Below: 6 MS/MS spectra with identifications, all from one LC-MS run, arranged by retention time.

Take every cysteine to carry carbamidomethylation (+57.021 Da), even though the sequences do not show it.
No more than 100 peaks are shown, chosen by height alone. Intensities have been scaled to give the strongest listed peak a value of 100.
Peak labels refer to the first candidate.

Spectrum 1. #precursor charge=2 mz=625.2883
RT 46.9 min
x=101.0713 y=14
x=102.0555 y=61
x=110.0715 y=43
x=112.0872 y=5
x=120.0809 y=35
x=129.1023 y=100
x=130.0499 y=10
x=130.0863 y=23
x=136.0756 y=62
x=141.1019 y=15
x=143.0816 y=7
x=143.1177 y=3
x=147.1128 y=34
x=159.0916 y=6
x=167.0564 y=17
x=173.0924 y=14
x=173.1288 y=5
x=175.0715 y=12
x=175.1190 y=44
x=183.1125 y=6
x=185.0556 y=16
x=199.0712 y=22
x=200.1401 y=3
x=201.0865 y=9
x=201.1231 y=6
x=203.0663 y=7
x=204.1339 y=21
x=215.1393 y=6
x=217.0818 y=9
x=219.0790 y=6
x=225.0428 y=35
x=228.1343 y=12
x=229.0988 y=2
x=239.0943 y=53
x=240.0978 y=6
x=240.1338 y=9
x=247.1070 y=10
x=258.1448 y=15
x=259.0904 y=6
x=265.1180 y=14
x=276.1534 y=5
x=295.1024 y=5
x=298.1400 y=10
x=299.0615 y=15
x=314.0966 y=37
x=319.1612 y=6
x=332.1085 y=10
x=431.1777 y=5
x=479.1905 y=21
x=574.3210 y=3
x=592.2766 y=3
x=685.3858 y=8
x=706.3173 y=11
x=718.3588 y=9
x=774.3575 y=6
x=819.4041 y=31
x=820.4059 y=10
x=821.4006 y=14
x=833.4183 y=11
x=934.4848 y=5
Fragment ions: 147.1128 -> y1 +K, 204.1339 -> y2 +G, 319.1612 -> y3 +D, 479.1905 -> y4 +C, 592.2766 -> y5 +L, 706.3173 -> y6 +N, 819.4041 -> y7 +L, 203.0663 -> b2 +DS, 332.1085 -> b3 +E, 431.1777 -> b4 +V, 129.1023 -> y1-18, 130.0863 -> y1-17, 185.0556 -> b2-18, 314.0966 -> b3-18, 175.0715 -> a2, 102.0555 -> imm. E, 820.4059 -> y7 13C
ID: DSEVLNLCDGK (99%)

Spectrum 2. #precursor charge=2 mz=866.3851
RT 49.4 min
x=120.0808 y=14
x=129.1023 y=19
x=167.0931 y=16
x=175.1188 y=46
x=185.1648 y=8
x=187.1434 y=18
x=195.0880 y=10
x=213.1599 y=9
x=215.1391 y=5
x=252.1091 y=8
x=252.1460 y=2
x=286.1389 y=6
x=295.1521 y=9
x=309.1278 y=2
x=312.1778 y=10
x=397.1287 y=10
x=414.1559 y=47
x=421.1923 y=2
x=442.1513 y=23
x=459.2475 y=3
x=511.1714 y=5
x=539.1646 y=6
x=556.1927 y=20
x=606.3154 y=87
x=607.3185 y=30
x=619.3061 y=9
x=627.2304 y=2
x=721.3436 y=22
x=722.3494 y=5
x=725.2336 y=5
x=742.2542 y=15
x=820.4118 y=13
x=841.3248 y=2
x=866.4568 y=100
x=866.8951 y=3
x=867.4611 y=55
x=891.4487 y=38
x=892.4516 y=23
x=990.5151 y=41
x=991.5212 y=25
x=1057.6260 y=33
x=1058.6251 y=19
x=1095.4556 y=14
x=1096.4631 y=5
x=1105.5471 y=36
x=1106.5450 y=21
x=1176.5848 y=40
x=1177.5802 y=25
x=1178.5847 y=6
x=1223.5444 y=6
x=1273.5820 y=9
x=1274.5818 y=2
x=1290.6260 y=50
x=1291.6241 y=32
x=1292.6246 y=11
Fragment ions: 175.1188 -> y1 +R, 312.1778 -> y2 +H, 459.2475 -> y3 +F, 606.3154 -> y4 +F, 721.3436 -> y5 +D, 820.4118 -> y6 +V, 891.4487 -> y7 +A, 990.5151 -> y8 +V, 1105.5471 -> y9 +D, 1176.5848 -> y10 +A, 1290.6260 -> y11 +N, 442.1513 -> b4, 556.1927 -> b5 +N, 627.2304 -> b6 +A, 742.2542 -> b7 +D, 841.3248 -> b8 +V, 295.1521 -> y2-17, 539.1646 -> b5-17, 725.2336 -> b7-17, 414.1559 -> a4, 167.0931 -> GH-28 internal, 195.0880 -> GH internal, 252.1091 -> HN internal, 286.1389 -> ADV internal, 120.0808 -> imm. F, 607.3185 -> y4 13C, 722.3494 -> y5 13C, 892.4516 -> y7 13C, 991.5212 -> y8 13C, 1106.5450 -> y9 13C, 1177.5802 -> y10 13C, 1178.5847 -> y10 13C2, 1291.6241 -> y11 13C, 1292.6246 -> y11 13C2
ID: CSGHNADVAVDFFHR (99%)

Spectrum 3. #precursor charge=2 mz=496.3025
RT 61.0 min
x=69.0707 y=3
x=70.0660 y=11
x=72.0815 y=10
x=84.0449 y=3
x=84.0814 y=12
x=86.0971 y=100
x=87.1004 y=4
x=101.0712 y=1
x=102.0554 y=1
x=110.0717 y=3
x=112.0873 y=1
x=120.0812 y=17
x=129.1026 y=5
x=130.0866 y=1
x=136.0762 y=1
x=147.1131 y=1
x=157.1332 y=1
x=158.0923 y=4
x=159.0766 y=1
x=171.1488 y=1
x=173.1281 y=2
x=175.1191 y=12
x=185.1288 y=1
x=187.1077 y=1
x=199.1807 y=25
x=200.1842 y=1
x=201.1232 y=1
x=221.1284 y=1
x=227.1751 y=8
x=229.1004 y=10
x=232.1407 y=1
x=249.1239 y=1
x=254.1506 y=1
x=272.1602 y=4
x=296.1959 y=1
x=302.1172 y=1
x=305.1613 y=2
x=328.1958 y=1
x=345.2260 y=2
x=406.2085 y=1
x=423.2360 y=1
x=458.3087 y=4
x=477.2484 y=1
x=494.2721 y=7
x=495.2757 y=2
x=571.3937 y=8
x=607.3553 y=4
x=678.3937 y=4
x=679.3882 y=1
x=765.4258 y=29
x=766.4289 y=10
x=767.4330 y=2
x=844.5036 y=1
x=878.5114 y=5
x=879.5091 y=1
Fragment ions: 175.1191 -> y1 +R, 423.2360 -> y3 +TF, 494.2721 -> y4 +A, 607.3553 -> y5 +L, 678.3937 -> y6 +A, 765.4258 -> y7 +S, 878.5114 -> y8 +L, 227.1751 -> b2 +IL, 158.0923 -> y1-17, 305.1613 -> y2-17, 406.2085 -> y3-17, 477.2484 -> y4-17, 296.1959 -> b3-18, 199.1807 -> a2, 157.1332 -> AL-28 internal, 159.0766 -> SA internal, 173.1281 -> LS-28 internal, 185.1288 -> AL internal, 201.1232 -> LS internal, 221.1284 -> TF-28 internal, 249.1239 -> TF internal, 254.1506 -> LSA-18 internal, 272.1602 -> LSA internal, 86.0971 -> imm. L/I, 112.0873 -> imm. R-17, 120.0812 -> imm. F, 87.1004 -> imm. L/I 13C, 200.1842 -> a2 13C, 495.2757 -> y4 13C, 766.4289 -> y7 13C, 767.4330 -> y7 13C2, 879.5091 -> y8 13C
ID: ILSALATFR (99%)

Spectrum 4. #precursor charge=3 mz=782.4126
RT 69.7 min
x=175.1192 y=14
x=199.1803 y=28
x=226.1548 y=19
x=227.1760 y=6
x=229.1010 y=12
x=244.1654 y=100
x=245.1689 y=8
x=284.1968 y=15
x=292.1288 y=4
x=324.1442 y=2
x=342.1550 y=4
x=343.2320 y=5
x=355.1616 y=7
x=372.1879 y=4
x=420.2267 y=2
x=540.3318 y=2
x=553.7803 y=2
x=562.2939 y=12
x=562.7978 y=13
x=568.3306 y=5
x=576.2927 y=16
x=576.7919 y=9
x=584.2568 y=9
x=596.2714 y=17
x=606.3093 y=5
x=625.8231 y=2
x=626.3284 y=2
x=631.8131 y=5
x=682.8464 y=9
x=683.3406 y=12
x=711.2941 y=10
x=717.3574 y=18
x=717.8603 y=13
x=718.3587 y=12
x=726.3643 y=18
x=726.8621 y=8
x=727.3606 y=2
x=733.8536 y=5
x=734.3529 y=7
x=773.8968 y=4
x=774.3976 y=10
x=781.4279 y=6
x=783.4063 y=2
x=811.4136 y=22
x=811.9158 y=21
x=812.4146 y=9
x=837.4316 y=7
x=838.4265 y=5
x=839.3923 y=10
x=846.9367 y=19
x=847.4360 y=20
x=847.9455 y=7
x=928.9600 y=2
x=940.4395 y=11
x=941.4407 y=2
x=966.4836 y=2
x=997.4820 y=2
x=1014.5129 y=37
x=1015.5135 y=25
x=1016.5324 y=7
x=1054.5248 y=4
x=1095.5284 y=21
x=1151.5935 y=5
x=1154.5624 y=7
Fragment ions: 244.1654 -> y2 +PK, 343.2320 -> y3 +V, 227.1760 -> b2 +II, 284.1968 -> b3 +G, 568.3306 -> b5 +FH, 1014.5129 -> b10, 1151.5935 -> b11 +H, 576.2927 -> b11^2, 625.8231 -> b12^2 +V, 682.8464 -> b13^2 +N, 726.3643 -> b14^2 +S, 811.4136 -> b16^2 +IG, 846.9367 -> b17^2 +A, 226.1548 -> y2-18, 997.4820 -> b10-17, 717.3574 -> b14-18^2, 773.8968 -> b15-18^2, 774.3976 -> b15-17^2, 199.1803 -> a2, 540.3318 -> a5, 292.1288 -> GAY internal, 342.1550 -> GFH internal, 372.1879 -> NSIG internal, 245.1689 -> y2 13C, 576.7919 -> b11^2 13C, 626.3284 -> b12^2 13C, 717.8603 -> b14-18^2 13C, 718.3587 -> b14-18^2 13C2, 726.8621 -> b14^2 13C, 727.3606 -> b14^2 13C2, 811.9158 -> b16^2 13C, 812.4146 -> b16^2 13C2, 847.4360 -> b17^2 13C, 1015.5135 -> b10 13C
ID: IIGFHGFAGNHVNSIGAYFVPK (99%)

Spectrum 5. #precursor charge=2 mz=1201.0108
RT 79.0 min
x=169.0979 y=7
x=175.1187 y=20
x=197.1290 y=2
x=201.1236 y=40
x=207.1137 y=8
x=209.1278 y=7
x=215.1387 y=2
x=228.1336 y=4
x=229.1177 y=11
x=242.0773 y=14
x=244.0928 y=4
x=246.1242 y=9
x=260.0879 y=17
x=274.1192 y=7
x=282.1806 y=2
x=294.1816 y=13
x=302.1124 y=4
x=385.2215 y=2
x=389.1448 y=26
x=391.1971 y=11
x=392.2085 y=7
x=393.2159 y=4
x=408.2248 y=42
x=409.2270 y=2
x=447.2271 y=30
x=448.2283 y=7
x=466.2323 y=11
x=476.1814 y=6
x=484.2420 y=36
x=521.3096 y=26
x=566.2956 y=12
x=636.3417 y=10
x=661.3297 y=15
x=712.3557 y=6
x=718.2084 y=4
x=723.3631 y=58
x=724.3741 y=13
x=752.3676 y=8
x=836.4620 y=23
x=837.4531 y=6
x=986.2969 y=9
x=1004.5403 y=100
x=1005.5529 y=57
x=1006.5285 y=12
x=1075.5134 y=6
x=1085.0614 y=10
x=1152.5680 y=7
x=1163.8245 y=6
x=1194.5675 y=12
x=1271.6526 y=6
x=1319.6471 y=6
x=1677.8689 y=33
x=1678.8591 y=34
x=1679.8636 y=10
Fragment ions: 294.1816 -> y2 +FK, 408.2248 -> y3 +N, 521.3096 -> y4 +I, 636.3417 -> y5 +D, 723.3631 -> y6 +S, 836.4620 -> y7 +L, 1004.5403 -> y9 +PA, 260.0879 -> b3 +DGS, 391.1971 -> y3-17, 242.0773 -> b3-18, 389.1448 -> b4-18, 476.1814 -> b5-18, 169.0979 -> PA internal, 201.1236 -> LS internal, 228.1336 -> IN internal, 229.1177 -> DI internal, 244.0928 -> NE internal, 246.1242 -> SW-28 internal, 274.1192 -> SW internal, 282.1806 -> PAL internal, 302.1124 -> WD internal, 484.2420 -> PALSD internal, 409.2270 -> y3 13C
ID: DGSFSWDDEDNEPALSDINFK (90%)

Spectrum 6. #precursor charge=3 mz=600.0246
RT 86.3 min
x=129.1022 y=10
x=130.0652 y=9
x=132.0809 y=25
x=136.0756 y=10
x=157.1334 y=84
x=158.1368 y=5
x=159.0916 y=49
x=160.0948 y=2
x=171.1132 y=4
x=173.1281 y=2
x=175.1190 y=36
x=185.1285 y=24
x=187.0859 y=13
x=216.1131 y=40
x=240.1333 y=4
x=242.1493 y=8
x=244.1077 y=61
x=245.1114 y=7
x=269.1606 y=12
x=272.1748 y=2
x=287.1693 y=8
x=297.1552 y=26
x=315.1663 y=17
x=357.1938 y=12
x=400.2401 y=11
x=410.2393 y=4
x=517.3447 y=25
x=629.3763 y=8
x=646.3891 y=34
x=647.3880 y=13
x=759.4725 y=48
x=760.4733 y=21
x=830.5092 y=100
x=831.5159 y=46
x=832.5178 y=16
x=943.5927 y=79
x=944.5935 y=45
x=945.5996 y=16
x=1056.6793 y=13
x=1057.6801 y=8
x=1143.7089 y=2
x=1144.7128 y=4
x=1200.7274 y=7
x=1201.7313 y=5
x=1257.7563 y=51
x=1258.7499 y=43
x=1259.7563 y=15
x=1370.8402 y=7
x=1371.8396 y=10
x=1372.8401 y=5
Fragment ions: 175.1190 -> y1 +R, 517.3447 -> y4 +TLK, 646.3891 -> y5 +E, 759.4725 -> y6 +L, 830.5092 -> y7 +A, 943.5927 -> y8 +L, 1056.6793 -> y9 +I, 1143.7089 -> y10 +S, 1200.7274 -> y11 +G, 1257.7563 -> y12 +G, 629.3763 -> y12^2, 1370.8402 -> y13 +L, 185.1285 -> b2 +AI, 242.1493 -> b3 +G, 157.1334 -> a2, 171.1132 -> IG internal, 216.1131 -> GW-28 internal, 244.1077 -> GW internal, 315.1663 -> LGGS internal, 357.1938 -> IGW internal, 159.0916 -> imm. W, 158.1368 -> a2 13C, 160.0948 -> imm. W 13C, 245.1114 -> GW internal 13C, 647.3880 -> y5 13C, 760.4733 -> y6 13C, 831.5159 -> y7 13C, 832.5178 -> y7 13C2, 944.5935 -> y8 13C, 945.5996 -> y8 13C2, 1057.6801 -> y9 13C, 1201.7313 -> y11 13C, 1258.7499 -> y12 13C, 1259.7563 -> y12 13C2, 1371.8396 -> y13 13C, 1372.8401 -> y13 13C2
ID: AIGWLGGSILALETLKR (99%)

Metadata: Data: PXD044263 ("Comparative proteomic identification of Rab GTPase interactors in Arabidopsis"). The sample is from Arabidopsis thaliana. Liquid-grown seedling roots treated with NAA; DTSSP crosslinking, microsome solubilisation in CHAPS, anti-GFP magnetic bead co-IP; short SDS-PAGE, in-gel trypsin digestion; C18 nanoLC 60 min gradient, Q Exactive HF, top-12 HCD. Protein cleavage by trypsin.